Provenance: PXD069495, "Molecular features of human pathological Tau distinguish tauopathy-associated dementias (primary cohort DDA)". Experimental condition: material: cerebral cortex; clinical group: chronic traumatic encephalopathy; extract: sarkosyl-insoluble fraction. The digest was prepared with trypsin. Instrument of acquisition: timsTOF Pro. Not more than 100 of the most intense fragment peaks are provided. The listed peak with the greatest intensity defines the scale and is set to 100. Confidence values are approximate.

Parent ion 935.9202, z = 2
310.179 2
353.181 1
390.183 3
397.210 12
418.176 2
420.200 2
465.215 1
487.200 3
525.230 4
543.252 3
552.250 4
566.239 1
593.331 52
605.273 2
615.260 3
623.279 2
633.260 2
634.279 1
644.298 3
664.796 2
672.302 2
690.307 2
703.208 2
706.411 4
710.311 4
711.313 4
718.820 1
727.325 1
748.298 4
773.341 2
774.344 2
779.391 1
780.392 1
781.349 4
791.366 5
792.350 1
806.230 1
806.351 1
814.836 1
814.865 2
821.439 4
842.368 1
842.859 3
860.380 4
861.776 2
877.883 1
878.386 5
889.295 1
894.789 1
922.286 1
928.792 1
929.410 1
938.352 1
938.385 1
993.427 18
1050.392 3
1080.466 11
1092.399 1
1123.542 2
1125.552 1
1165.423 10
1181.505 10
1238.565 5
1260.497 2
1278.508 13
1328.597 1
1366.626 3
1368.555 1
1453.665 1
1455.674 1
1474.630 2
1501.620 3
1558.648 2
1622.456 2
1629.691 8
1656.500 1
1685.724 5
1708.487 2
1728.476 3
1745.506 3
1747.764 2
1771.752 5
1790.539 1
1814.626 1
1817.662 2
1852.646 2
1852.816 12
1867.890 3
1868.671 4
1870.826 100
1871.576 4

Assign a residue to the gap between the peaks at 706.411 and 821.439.
The gap comes to 115.028. The residue that fits is aspartate (D), residue mass 115.027.

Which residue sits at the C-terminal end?
Residue: lysine (K).

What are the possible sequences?
VSGC(+71.04)SQDC(+71.04)QDLPVSYK [99%]

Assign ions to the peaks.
[(310.179, "y2"), (397.210, "y3"), (418.176, "b4"), (487.200, "b5-18"), (593.331, "y5"), (605.273, "a6"), (615.260, "b6-18"), (633.260, "b6"), (706.411, "y6"), (718.820, "y12-17(2+)"), (727.325, "y12(2+)"), (748.298, "b7"), (821.439, "y7"), (842.859, "y14(2+)"), (877.883, "y15-17(2+)"), (1050.392, "b9"), (1123.542, "y9"), (1165.423, "b10"), (1238.565, "y10"), (1260.497, "b11-18"), (1278.508, "b11"), (1366.626, "y11"), (1453.665, "y12"), (1474.630, "b13"), (1771.752, "y15"), (1870.826, "parent")]

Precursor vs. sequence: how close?
Error in ppm: +1.1 (calculated m/z 935.9191).

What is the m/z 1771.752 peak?
Peak m/z 1771.752 -> y15: the last 15 residues (SGCSQDCQDLPVSYK), charge 1+.

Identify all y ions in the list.
y2, y3, y5, y6, y7, y9, y10, y11, y12, y14 and y15.

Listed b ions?
b4, b6, b7, b9, b10, b11 and b13.